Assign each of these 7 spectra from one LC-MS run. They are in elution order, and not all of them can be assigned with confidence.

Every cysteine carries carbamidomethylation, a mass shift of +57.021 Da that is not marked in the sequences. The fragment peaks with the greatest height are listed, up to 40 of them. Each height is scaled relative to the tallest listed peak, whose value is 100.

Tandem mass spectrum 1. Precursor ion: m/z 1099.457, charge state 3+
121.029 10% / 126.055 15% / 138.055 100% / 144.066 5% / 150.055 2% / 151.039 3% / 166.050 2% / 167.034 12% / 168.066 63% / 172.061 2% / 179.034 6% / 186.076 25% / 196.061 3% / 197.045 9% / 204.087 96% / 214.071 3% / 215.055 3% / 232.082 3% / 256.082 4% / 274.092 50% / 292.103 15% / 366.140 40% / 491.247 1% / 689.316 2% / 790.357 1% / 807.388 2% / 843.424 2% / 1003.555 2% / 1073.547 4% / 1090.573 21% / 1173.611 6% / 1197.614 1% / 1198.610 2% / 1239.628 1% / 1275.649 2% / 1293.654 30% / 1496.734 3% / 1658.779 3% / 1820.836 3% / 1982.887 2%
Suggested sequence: ALVTSQN[Glycan:HexNAc4Hex5NeuAc2]ETK via the M+1 peak
ID confidence: 90%
Alternative assignments: none
Modifications: an N-glycan of composition HexNAc4Hex5NeuAc2 on N7
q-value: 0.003
Fragment annotation:
* 138.055 = HexNAc fragment oxonium
* 144.066 = HexNAc fragment oxonium
* 168.066 = HexNAc-2H2O oxonium
* 186.076 = HexNAc-H2O oxonium
* 204.087 = HexNAc oxonium
* 274.092 = NeuAc-H2O oxonium
* 292.103 = NeuAc oxonium
* 366.140 = HexHexNAc oxonium
* 491.247 = y4
* 689.316 = y6-NH3
* 790.357 = y7-NH3
* 807.388 = y7
* 843.424 = b8
* 1090.573 = Y0
* 1293.654 = Y1
* 1496.734 = Y2
* 1658.779 = Y3
* 1820.836 = Y4
* 1982.887 = Y5

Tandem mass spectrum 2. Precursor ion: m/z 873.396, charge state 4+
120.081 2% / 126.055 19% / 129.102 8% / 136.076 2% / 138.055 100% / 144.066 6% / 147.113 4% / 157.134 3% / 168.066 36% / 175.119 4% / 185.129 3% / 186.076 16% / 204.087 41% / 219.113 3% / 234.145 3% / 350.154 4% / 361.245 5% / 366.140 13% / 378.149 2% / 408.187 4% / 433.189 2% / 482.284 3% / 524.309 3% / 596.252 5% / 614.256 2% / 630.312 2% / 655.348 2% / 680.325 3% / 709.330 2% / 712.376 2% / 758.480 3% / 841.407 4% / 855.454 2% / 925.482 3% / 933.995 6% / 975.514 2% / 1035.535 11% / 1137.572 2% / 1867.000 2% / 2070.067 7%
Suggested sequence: AIINDWISN[Glycan:HexNAc4Hex5]KTEGHIR via the M+1 peak
ID confidence: 90%
Alternative assignments: none
Modifications: an N-glycan of composition HexNAc4Hex5 on N9
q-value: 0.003
Fragment annotation:
* 138.055 = HexNAc fragment oxonium
* 144.066 = HexNAc fragment oxonium
* 157.134 = a2
* 168.066 = HexNAc-2H2O oxonium
* 175.119 = y1
* 185.129 = b2
* 186.076 = HexNAc-H2O oxonium
* 204.087 = HexNAc oxonium
* 366.140 = HexHexNAc oxonium
* 482.284 = y4
* 712.376 = y6
* 933.995 = Y0^2
* 1035.535 = Y1^2
* 1867.000 = Y0
* 2070.067 = Y1

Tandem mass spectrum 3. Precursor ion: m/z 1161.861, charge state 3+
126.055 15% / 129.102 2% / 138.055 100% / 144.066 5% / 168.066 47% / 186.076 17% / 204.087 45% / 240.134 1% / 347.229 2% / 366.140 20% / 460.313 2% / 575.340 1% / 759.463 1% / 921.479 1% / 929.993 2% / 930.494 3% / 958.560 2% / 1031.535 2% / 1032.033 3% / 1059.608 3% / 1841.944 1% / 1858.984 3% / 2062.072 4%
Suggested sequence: GEEKEN[Glycan:HexNAc4Hex5]LTAQALDLSLK via the M+2 peak
ID confidence: 90%
Alternative assignments: none
Modifications: an N-glycan of composition HexNAc4Hex5 on N6
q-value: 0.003
Fragment annotation:
* 129.102 = y1-H2O
* 138.055 = HexNAc fragment oxonium
* 144.066 = HexNAc fragment oxonium
* 168.066 = HexNAc-2H2O oxonium
* 186.076 = HexNAc-H2O oxonium
* 204.087 = HexNAc oxonium
* 347.229 = y3
* 366.140 = HexHexNAc oxonium
* 460.313 = y4
* 575.340 = y5
* 759.463 = y7
* 929.993 = Y0^2
* 930.494 = Y0^2 13C
* 958.560 = y9
* 1031.535 = Y1^2
* 1032.033 = Y1^2 13C
* 1059.608 = y10
* 1858.984 = Y0
* 2062.072 = Y1

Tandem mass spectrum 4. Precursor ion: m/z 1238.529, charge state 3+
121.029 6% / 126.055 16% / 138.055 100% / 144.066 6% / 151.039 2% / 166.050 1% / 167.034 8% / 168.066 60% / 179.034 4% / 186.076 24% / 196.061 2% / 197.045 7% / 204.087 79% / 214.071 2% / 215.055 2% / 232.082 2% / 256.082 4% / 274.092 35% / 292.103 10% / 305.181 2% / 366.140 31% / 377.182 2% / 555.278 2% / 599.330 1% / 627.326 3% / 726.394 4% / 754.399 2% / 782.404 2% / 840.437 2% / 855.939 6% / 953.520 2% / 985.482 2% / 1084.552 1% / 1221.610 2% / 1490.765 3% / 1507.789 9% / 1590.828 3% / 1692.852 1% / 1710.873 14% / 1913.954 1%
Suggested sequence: TFQIHVN[Glycan:HexNAc4Hex5NeuAc2]ISYTGK via the M+1 peak
ID confidence: 90%
Alternative assignments: none
Modifications: an N-glycan of composition HexNAc4Hex5NeuAc2 on N7
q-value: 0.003
Fragment annotation:
* 138.055 = HexNAc fragment oxonium
* 144.066 = HexNAc fragment oxonium
* 168.066 = HexNAc-2H2O oxonium
* 186.076 = HexNAc-H2O oxonium
* 204.087 = HexNAc oxonium
* 274.092 = NeuAc-H2O oxonium
* 292.103 = NeuAc oxonium
* 305.181 = y3
* 366.140 = HexHexNAc oxonium
* 377.182 = b3
* 555.278 = y5
* 599.330 = a5
* 627.326 = b5
* 726.394 = b6
* 754.399 = Y0^2
* 782.404 = y7
* 840.437 = b7
* 855.939 = Y1^2
* 953.520 = b8
* 1507.789 = Y0
* 1710.873 = Y1
* 1913.954 = Y2

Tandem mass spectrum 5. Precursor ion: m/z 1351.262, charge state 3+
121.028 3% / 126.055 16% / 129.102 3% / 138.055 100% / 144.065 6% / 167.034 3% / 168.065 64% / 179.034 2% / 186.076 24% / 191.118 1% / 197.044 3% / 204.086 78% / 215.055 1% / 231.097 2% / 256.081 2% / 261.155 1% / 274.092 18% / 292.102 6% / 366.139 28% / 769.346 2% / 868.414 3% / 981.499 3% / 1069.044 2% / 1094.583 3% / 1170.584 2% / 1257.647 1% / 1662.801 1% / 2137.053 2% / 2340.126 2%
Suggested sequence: TEVSTNHVLIYFEELTN[Glycan:HexNAc4Hex5NeuAc1]K via the M+1 peak
ID confidence: 90%
Alternative assignments: none
Modifications: an N-glycan of composition HexNAc4Hex5NeuAc1 on N17
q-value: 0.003
Fragment annotation:
* 129.102 = y1-H2O
* 138.055 = HexNAc fragment oxonium
* 144.065 = HexNAc fragment oxonium
* 168.065 = HexNAc-2H2O oxonium
* 186.076 = HexNAc-H2O oxonium
* 204.086 = HexNAc oxonium
* 231.097 = b2
* 261.155 = y2
* 274.092 = NeuAc-H2O oxonium
* 292.102 = NeuAc oxonium
* 366.139 = HexHexNAc oxonium
* 769.346 = b7
* 868.414 = b8
* 981.499 = b9
* 1069.044 = Y0^2
* 1094.583 = b10
* 1170.584 = Y1^2
* 1257.647 = b11
* 1662.801 = b14

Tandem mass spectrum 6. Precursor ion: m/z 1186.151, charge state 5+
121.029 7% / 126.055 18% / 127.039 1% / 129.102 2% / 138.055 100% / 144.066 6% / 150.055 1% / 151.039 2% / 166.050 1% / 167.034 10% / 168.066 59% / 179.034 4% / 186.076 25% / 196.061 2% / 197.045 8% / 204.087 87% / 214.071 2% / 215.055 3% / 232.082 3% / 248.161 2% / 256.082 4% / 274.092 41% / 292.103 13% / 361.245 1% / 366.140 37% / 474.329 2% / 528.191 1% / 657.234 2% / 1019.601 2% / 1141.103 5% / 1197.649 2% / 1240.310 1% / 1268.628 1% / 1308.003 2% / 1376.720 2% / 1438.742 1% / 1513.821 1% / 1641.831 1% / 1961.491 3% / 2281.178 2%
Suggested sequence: MDYKGNATALFLLPDEGKLQHLEDTLTTELITK carrying about 2206 Da of N-glycan of unsettled composition, taking the precursor as the M+2 isotope peak
ID confidence: 90%
Alternative assignments: none
Fragment annotation:
* 129.102 = y1-H2O
* 138.055 = HexNAc fragment oxonium
* 144.066 = HexNAc fragment oxonium
* 168.066 = HexNAc-2H2O oxonium
* 186.076 = HexNAc-H2O oxonium
* 204.087 = HexNAc oxonium
* 248.161 = y2
* 274.092 = NeuAc-H2O oxonium
* 292.103 = NeuAc oxonium
* 361.245 = y3
* 366.140 = HexHexNAc oxonium
* 474.329 = y4
* 528.191 = Hex2HexNAc oxonium
* 657.234 = HexHexNAcNeuAc oxonium
* 1019.601 = y9
* 1141.103 = y20^2
* 1197.649 = y21^2
* 1240.310 = Y0^3
* 1308.003 = Y1^3
* 1438.742 = b13
* 1513.821 = y13
* 1961.491 = Y1^2
* 2281.178 = y20

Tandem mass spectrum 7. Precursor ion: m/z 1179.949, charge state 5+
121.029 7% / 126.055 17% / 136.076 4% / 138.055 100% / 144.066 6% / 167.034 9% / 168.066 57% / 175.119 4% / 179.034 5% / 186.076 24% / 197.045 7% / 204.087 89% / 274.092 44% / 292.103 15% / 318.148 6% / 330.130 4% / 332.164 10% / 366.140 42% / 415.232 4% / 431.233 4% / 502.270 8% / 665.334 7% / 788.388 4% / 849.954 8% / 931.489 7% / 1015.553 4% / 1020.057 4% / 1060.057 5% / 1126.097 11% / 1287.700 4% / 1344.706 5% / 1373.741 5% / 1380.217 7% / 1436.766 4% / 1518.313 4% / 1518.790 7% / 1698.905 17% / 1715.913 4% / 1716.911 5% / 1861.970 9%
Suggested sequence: not identified

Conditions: Digestion enzyme: trypsin. Which instrument and fragmentation? Q Exactive and HCD.